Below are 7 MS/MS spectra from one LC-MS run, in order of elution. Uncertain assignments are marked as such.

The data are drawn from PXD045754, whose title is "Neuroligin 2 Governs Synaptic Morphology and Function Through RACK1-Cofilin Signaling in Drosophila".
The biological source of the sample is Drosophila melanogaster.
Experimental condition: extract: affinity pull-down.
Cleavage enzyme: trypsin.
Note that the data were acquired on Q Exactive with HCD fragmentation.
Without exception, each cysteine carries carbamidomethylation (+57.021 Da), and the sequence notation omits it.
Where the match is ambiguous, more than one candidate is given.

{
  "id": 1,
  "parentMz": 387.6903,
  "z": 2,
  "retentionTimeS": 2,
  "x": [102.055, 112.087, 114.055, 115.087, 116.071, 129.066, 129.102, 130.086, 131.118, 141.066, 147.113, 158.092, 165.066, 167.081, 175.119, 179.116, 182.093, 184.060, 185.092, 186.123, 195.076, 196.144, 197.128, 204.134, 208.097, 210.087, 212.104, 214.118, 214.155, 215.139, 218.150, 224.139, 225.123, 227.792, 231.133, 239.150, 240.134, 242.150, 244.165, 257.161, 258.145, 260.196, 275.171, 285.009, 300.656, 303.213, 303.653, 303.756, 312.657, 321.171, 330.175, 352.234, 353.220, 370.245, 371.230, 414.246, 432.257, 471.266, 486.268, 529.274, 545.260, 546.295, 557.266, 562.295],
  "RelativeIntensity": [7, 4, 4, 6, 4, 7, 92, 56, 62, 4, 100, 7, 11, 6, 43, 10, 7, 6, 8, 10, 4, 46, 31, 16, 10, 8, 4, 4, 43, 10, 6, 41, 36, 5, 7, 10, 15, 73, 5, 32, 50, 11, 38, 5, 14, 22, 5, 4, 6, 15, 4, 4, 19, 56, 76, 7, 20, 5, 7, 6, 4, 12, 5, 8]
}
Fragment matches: nothing assigned
Ranked matches: unknown
Precursor neutral mass: 773.366 Da

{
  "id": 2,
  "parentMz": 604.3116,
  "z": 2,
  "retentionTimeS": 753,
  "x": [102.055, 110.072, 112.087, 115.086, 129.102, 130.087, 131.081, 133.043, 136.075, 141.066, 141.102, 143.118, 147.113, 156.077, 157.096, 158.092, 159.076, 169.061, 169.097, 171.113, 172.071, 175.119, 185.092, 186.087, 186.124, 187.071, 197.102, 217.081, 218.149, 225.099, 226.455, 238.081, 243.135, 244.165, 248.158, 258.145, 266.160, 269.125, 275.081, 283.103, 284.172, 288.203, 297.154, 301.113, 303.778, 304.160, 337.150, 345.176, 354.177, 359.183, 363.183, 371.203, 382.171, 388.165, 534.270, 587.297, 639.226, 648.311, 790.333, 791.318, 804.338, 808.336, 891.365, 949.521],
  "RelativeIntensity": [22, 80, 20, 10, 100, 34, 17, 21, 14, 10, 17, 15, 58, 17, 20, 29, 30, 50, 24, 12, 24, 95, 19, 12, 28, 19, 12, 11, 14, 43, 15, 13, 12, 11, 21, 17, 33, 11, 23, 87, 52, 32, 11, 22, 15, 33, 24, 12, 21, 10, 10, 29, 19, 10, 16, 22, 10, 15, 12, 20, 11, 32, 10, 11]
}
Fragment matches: nothing assigned
Ranked matches: unknown
Precursor neutral mass: 1206.609 Da
A peptide near this m/z would explain some peaks: EGNVCNYSHK, charge 2, m/z 604.26; its peaks: y1 at 147.113, b2 at 187.071, y2 at 284.172, b3 at 301.113, y3 at 371.203, y4 at 534.270, y5 at 648.311, y6 at 808.336

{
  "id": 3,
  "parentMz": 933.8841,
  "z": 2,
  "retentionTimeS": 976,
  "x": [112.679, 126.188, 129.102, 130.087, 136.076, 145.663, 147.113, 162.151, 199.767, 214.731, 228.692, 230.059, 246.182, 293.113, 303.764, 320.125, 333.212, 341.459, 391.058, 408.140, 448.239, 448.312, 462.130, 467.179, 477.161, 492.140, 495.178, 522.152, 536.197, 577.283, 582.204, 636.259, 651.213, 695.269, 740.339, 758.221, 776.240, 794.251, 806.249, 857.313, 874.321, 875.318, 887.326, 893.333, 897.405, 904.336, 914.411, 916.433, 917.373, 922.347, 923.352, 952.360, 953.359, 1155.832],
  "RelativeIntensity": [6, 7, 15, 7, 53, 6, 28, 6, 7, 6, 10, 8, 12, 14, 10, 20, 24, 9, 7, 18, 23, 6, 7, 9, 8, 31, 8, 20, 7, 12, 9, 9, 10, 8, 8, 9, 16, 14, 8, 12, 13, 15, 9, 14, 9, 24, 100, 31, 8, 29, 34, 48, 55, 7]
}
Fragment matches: nothing assigned
Ranked matches: not identified
Precursor neutral mass: 1865.754 Da

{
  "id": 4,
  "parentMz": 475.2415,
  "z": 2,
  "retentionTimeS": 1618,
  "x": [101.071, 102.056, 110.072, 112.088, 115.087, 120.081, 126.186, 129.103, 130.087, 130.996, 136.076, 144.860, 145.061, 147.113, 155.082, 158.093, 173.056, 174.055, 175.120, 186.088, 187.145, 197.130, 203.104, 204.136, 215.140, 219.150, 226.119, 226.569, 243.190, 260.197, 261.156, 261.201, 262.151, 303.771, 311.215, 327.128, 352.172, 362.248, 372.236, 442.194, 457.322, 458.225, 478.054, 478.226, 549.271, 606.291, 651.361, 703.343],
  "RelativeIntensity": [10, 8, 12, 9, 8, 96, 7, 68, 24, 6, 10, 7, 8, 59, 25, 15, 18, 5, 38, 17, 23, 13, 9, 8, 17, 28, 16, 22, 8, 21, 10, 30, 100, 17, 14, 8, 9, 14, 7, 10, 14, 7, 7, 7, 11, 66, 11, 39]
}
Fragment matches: Imm-R-NH3 at 112.088, Imm-F at 120.081, int(PG) at 155.082, y1-NH3 at 158.093, y1 at 175.120, a2 at 219.150, int(PGA) at 226.119, y2 at 262.151, y7++ at 352.172, int(PGATD) at 442.194, y4 at 478.226, y5 at 549.271, y6 at 606.291, y7 at 703.343
Ranked matches:
- VFPGATDSR (very likely, 90%)
Monoisotopic mass: 948.4665 Da; Mass error: +2.1 ppm; Matched intensity: 47%; Precursor neutral mass: 948.468 Da

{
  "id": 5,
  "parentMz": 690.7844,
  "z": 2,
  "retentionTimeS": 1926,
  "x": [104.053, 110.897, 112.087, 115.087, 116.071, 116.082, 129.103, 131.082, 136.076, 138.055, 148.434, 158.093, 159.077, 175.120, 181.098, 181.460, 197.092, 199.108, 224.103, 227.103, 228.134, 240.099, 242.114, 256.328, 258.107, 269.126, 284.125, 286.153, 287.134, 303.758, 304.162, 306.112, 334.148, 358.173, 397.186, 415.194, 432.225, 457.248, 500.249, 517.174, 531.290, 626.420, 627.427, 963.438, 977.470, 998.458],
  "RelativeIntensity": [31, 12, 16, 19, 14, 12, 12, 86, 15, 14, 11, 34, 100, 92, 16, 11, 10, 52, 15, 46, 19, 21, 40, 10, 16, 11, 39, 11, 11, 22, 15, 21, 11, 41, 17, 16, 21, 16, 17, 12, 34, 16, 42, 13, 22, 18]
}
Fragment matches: nothing assigned
Ranked matches: no reliable match
Precursor neutral mass: 1379.554 Da

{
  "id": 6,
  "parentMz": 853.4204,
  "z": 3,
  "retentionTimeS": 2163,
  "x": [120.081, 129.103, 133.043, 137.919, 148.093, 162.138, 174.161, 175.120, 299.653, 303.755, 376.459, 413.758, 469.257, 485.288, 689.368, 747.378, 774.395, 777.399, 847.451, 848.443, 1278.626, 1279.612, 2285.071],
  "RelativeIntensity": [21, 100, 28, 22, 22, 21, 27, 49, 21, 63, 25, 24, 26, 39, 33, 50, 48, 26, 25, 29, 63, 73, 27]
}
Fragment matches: nothing assigned
Ranked matches: not identified
Precursor neutral mass: 2557.239 Da

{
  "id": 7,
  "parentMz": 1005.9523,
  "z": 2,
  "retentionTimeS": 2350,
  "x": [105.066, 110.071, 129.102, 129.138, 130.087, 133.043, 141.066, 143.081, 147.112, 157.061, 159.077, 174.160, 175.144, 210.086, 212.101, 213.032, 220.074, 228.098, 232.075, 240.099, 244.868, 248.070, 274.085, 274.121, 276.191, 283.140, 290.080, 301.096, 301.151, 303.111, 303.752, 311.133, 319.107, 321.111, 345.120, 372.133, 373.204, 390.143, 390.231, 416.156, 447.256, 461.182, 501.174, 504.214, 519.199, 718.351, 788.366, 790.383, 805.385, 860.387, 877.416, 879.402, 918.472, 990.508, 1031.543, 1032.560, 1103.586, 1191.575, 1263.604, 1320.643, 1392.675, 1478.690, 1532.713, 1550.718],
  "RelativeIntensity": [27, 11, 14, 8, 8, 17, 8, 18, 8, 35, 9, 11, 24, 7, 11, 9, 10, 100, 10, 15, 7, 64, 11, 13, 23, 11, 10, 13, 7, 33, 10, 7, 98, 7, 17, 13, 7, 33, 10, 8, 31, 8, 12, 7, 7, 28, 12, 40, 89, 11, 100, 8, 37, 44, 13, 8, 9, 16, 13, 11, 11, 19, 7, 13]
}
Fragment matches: nothing assigned
Ranked matches: no peptide assigned
Precursor neutral mass: 2009.890 Da